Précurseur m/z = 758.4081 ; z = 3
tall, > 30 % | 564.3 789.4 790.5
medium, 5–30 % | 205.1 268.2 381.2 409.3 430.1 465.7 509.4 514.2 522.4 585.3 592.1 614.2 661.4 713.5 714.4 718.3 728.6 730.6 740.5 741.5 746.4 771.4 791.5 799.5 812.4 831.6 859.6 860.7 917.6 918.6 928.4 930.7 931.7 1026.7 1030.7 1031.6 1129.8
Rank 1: VVM(ox)ATDLLALTVLKPPGEFGAD - 0.90
Modifications: oxidation on M3; Formula: C103H169N23O32S; Calculated monoisotopic mass: 2272.2025 Da; Mass error: -0.0 ppm; Bonds covered: 9 of 21; Precursor neutral mass: 2272.202 Da; Specificity: one end was not made by the enzyme
Interpreted peaks: 205.1: y2, 409.3: y4, 564.3: b11-H2O(2+), 728.6: b7-H2O, 746.4: b7, 771.4: y8-H2O, 789.4: y8, 790.5: y8+i, 859.6: b8, 860.7: b8+i, 917.6: y9, 918.6: y9+i, 930.7: b9, 931.7: b9+i, 1030.7: y10, 1031.6: y10+i, 1129.8: y11

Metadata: The material is from Arabidopsis thaliana. Sample conditions: genotype: DCS4 overexpression (Flag tag); treatment: immunoprecipitation bait DCS4 (Flag tag). The protease here was trypsin. Acquisition details: instrument Orbitrap Fusion, fragmentation HCD. Expect fragment mass errors of up to 0.5 m/z.